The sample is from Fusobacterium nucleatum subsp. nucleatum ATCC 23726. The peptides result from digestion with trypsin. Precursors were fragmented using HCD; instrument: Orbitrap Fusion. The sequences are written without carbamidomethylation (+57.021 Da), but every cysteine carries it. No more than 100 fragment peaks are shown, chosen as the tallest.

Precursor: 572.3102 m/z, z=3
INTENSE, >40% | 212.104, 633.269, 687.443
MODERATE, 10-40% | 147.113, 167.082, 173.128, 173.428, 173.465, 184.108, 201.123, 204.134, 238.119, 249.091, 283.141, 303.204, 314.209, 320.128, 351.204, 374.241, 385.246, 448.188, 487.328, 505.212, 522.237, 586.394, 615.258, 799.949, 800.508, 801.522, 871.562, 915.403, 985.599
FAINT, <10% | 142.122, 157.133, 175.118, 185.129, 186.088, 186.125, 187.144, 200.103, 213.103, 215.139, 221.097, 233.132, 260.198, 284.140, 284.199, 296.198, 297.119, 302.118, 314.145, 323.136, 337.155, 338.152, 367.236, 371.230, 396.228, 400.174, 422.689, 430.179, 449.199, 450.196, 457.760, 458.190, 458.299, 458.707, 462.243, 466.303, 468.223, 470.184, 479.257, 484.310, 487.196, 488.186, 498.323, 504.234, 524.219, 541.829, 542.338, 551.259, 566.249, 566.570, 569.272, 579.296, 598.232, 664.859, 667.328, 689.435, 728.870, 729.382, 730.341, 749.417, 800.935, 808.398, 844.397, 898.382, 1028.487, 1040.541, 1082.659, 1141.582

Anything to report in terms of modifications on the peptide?
Affirmative: oxidation on M1.

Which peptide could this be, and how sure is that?
M(ox)TAQGQPNAITVLAVGK
Certainty: confident

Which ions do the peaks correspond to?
{"687.443": "y7", "212.104": "int. PN", "633.269": "b6", "249.091": "b2", "204.134": "y2", "487.328": "y5", "283.141": "int. GQP", "374.241": "y4", "303.204": "y3", "385.246": "int. AITV", "586.394": "y6", "448.188": "b4", "615.258": "b6-H2O", "871.562": "y9", "314.209": "int. ITV", "320.128": "b3", "505.212": "b5", "147.113": "y1", "184.108": "int. PN-CO", "915.403": "b9", "201.123": "int. TV", "985.599": "y10", "173.128": "int. TV-CO", "187.144": "int. IT-CO", "541.829": "y11^2+", "1082.659": "y11", "186.088": "int. QG", "200.103": "int. AQ", "569.272": "b6-CH4SO", "284.199": "int. VLA", "430.179": "b4-H2O", "186.125": "y2-H2O", "302.118": "b3-H2O", "215.139": "int. IT", "221.097": "a2", "1028.487": "b10", "314.145": "int. QGQ", "157.133": "int. AI-CO", "488.186": "b5-NH3", "396.228": "int. PNAI", "185.129": "int. AI", "898.382": "b9-NH3", "487.196": "b5-H2O", "296.198": "int. ITV-H2O"}

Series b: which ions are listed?
b2, b3, b4, b5, b6, b9 and b10.